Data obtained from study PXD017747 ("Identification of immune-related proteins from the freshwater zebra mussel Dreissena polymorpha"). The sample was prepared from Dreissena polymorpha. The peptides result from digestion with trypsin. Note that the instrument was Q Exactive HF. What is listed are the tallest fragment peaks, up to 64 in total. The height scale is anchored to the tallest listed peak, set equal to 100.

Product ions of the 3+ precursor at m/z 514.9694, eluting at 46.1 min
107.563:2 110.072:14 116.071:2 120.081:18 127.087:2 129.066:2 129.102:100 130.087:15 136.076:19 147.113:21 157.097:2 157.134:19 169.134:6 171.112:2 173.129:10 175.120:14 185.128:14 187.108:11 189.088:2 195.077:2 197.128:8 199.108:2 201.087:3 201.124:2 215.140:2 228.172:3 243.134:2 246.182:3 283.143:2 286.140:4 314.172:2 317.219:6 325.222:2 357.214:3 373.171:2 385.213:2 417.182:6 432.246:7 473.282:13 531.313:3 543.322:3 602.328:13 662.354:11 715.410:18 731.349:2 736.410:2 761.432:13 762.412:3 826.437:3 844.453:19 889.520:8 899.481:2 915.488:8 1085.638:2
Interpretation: LKDTPVKVMVDAVK
Probability: 0.99
Modifications: none
Calculated mass: 1541.8851 Da
Matched intensity: 46%
Bond coverage: 10 of 13
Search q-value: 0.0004
Precursor neutral mass: 1541.886 Da
Residues the ladder does not order: K2-D3, P5-V6, K7-V8
Annotation:
- y1-18, 129.102
- y1-17, 130.087
- y1, 147.113
- y2-18, 228.172
- y2, 246.182
- int(VDA), 286.140
- y3, 317.219
- int(PVK), 325.222
- b3, 357.214
- int(MVDA), 417.182
- y4, 432.246
- y5, 531.313
- y10^2, 543.322
- y6, 662.354
- y13^2, 715.410
- y8, 889.520
- y10, 1085.638
Another precursor seems to contribute: LAELEGQLR, charge 2, m/z 514.79; its peaks: y1 175.120, b2 185.128, b3 314.172, y4 473.282, y5 602.328, y7 844.453, y8 915.488